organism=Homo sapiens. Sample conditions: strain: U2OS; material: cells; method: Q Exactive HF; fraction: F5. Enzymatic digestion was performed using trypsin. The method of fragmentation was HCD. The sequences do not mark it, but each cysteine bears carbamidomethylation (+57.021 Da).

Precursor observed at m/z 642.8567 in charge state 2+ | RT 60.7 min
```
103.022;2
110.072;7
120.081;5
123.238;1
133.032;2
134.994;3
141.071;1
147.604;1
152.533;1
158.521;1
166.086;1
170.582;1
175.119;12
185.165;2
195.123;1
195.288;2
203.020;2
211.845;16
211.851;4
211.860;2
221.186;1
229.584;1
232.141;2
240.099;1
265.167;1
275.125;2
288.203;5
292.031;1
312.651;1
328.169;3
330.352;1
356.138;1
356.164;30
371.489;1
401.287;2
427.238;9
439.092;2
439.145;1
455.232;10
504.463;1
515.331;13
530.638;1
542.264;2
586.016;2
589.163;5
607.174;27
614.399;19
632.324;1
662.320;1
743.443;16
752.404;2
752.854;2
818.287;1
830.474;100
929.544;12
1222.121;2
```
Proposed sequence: (-17.03)-QMLVSEVNLLR - 99%
Formula: C56H97N15O17S; Calculated mass: 1283.6908 Da; Mass error: +6.3 ppm; Share of listed intensity explained: 66%; Backbone bonds with an ion: 8 of 10; Source protein: Serine/threonine-protein kinase Nek2 (NEK2, P51955); Organism: Homo sapiens; Measured neutral mass: 1283.699 Da; Stretches of unproven order: Q1-L3
Explained peaks: 175.119 y_1 | 288.203 y_2 | 401.287 y_3 | 515.331 y_4 | 614.399 y_5 | 743.443 y_6 | 830.474 y_7 | 929.544 y_8 | 356.164 b_3 | 455.232 b_4 | 542.264 b_5 | 328.169 a_3 | 427.238 a_4